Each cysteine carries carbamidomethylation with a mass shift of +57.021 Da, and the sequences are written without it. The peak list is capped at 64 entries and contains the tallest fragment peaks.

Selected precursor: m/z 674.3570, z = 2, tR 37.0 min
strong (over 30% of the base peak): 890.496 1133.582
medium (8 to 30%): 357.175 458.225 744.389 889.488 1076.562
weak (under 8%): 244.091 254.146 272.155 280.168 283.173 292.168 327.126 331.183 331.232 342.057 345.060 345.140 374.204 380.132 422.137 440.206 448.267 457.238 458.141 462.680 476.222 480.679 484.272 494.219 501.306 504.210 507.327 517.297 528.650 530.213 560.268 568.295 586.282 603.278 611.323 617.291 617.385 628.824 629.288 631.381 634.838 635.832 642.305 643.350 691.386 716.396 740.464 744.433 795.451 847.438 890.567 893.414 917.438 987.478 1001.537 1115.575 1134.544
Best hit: TIGGEPYIADLAK (90%)
Mods: none | Precursor mass error: -6.5 ppm | Cleavages seen: 5 of 12 | From protein: DNA translocase FtsK (ftsK, Q9A262) | Taxon: Caulobacter vibrioides | Peptide ends: one end was not made by the enzyme | Order taken from the database: T1-I2, G4-E5, P6-I8, A9-D10, L11-K13
Matched peaks: {"244.091": "int GGE", "331.232": "y3", "357.175": "int IGGE", "374.204": "int PYI", "458.225": "b5", "517.297": "y5", "560.268": "int PYIAD", "890.496": "y8", "1001.537": "y9-H2O", "1076.562": "y10", "1115.575": "y11-H2O", "1133.582": "y11"}

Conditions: Derived from Caulobacter vibrioides NA1000. Sample details: strain: NA1000; medium: PYE. The digest was prepared with trypsin. For these measurements the instrument was timsTOF Pro.